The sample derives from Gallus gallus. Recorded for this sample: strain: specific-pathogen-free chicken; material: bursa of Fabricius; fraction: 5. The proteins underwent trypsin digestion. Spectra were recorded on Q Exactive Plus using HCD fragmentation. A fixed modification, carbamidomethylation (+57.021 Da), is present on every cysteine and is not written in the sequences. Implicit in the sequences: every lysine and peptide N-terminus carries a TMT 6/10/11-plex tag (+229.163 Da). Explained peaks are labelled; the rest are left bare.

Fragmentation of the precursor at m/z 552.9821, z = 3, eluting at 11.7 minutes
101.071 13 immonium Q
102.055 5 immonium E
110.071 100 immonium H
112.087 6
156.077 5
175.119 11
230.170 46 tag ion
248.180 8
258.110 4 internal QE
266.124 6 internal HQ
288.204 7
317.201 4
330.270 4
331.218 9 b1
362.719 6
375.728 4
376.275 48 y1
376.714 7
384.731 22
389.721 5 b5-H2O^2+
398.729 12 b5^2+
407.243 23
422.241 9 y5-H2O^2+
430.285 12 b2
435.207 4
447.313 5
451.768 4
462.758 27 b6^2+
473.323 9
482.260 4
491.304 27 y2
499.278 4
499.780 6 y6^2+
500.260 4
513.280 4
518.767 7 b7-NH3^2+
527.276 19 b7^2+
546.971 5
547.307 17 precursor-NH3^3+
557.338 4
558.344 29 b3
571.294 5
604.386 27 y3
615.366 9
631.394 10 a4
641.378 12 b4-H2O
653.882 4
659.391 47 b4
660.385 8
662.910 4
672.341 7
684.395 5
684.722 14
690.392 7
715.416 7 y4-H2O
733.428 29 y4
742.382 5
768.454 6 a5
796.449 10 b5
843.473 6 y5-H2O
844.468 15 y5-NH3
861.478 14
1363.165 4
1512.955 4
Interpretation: TVQTHQEIDK
Confidence: 99%
Modifications: only the fixed ones; Formula: C66[13C]8H123N17[15N]2O23; Mass error: -0.2 ppm; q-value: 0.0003; Precursor neutral mass: 1655.924 Da